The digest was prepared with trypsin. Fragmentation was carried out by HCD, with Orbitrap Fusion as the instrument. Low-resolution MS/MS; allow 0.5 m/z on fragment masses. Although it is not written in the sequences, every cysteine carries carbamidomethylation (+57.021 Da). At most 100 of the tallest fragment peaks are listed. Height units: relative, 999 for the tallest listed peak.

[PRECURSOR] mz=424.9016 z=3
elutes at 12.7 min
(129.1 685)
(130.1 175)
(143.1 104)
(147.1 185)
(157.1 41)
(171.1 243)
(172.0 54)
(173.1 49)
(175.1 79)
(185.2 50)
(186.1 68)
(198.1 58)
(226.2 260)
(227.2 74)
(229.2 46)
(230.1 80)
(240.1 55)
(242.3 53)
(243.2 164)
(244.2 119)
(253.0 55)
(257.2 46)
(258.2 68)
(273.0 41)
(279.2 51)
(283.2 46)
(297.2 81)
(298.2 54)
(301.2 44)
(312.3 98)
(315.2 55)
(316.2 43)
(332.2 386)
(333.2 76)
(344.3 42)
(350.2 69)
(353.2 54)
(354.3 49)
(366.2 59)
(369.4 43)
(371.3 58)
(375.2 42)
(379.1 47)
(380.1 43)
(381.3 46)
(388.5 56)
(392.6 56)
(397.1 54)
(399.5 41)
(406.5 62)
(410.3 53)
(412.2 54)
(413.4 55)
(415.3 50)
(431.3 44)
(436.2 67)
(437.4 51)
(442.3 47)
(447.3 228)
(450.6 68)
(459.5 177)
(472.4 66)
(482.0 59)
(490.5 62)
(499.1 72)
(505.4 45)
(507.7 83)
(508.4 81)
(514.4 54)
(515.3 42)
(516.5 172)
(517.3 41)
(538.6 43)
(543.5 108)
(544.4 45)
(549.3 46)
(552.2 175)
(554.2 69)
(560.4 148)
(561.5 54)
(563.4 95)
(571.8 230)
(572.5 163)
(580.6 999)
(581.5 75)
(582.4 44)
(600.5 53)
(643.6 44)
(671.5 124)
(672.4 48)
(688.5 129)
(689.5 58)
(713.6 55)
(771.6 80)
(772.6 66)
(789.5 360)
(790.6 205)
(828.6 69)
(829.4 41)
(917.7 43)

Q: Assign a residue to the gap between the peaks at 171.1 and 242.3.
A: Subtraction gives 71.2, which matches the residue mass of alanine (A) (71.0).

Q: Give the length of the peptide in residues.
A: A total of 12 residues.

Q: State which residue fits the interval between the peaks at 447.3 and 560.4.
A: Peak-to-peak difference 113.1; matches leucine or isoleucine (L/I), residue mass 113.1.

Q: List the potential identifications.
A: LGANKTQIDGQK
Confidence in the match: confident
Alternative assignments: nothing close

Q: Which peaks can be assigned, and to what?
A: [(580.6, "y11++"), (129.1, "y1-H2O+"), (332.2, "y3+"), (789.5, "y7+"), (171.1, "b2+"), (447.3, "y4+"), (790.6, "y7+ M+1"), (147.1, "y1+"), (459.5, "y8++"), (552.2, "y10++"), (516.5, "y9++"), (560.4, "y5+"), (688.5, "y6+"), (143.1, "a2+"), (689.5, "y6+ M+1"), (713.6, "b7+"), (561.5, "y5+ M+1"), (242.3, "b3+"), (917.7, "y8+")]

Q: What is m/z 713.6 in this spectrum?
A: m/z 713.6 = b7+; the first 7 residues (LGANKTQ), charge 1+.

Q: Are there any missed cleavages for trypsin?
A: Number missed: 1, directly after K5.

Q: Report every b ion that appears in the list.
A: b2, b3 and b7.